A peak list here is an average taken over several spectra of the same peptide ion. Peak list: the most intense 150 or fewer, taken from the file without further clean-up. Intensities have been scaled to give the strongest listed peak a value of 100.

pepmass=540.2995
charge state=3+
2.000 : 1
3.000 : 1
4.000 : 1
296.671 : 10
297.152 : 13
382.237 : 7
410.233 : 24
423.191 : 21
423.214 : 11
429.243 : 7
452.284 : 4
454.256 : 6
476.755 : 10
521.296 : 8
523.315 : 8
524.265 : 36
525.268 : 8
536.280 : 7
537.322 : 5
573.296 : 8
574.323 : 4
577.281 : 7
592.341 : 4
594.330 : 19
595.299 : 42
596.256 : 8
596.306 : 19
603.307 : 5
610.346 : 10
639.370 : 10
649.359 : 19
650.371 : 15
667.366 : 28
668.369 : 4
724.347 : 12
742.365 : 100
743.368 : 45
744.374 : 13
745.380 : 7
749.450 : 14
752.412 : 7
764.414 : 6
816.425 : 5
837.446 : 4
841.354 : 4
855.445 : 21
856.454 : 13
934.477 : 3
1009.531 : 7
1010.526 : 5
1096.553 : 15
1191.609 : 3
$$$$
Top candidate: AGPALLSGPIFATFEK [99%]
Modifications: none
Backbone bonds with an ion: 10 of 15
Peak labels: 742.37: y6, 743.37: y6 13C, 595.30: y5, 524.27: y4, 667.37: b8, 410.23: b5, 855.45: y7, 649.36: b8-H2O, 596.31: y5 13C, 1096.55: y10, 650.37: b8-H2O 13C, 297.15: b4, 856.45: y7 13C, 744.37: y6 13C2, 724.35: y6-H2O, 423.21: y3, 476.76: y8++, 610.35: b7, 639.37: a8, 523.32: b6, 525.27: y4 13C, 745.38: y6 13C3, 1009.53: y9, 382.24: a5, 577.28: y5-H2O, 429.24: internal-PIFA, 764.41: b9, 1010.53: y9 13C, 592.34: b7-H2O, 668.37: b8 13C, 837.45: y7-H2O, 1191.61: y11-H2O, 934.48: y8-H2O

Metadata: Sample source (organism): Zea mays. The data were collected using CID fragmentation.